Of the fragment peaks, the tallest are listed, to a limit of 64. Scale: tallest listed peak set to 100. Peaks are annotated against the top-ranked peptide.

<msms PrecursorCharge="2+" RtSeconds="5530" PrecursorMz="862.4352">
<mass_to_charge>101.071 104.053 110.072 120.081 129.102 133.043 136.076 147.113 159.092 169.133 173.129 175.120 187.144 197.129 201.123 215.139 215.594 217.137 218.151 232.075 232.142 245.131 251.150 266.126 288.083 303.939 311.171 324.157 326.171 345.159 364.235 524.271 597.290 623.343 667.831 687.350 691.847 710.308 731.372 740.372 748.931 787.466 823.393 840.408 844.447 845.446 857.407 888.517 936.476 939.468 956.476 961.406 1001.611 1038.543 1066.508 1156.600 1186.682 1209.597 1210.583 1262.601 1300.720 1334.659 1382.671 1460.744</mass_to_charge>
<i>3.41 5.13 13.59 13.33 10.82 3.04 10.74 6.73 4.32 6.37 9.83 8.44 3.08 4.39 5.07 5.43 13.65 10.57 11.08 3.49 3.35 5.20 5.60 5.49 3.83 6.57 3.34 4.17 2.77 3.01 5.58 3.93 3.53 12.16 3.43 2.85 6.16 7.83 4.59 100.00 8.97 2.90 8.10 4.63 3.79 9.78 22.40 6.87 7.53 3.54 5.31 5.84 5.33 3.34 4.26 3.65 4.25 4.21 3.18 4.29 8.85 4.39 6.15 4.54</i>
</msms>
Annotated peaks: 147.11 y1 +K, 218.15 y2 +A, 597.29 y5 +YTD, 857.41 y7 +PY, 956.48 y8 +V, 1156.60 y10 +SL, 691.85 y12++ +PE, 740.37 y13++ +P, 245.13 b2 +ML, 129.10 y1-H2O, 201.12 y2-NH3, 731.37 y13-H2O++, 217.14 a2, 169.13 internal VP-CO, 197.13 internal VP, 324.16 internal PPE, 524.27 internal PPESL, 623.34 internal PPESLV, 104.05 immonium M, 136.08 immonium Y
Peptide: MLPPESLVPYYTDAK - 99%
Elemental formula: C80H122N16O24S
Calculated mass: 1722.8539 Da
Mass error: +1.2 ppm
Matched intensity: 49%
Backbone bonds with an ion: 8 of 14
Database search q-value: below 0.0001
Protein's organism: Mus musculus
Order not shown by the fragments: M1-L2, P4-E5, S6-L7, P9-Y10, Y11-D13

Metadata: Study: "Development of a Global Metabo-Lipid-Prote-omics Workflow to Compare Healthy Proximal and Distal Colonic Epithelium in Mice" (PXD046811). Species of origin: Mus musculus. Experimental condition: genotype: wild type; health: healthy. The enzyme used for digestion was trypsin. Setup: Q Exactive HF-X, HCD.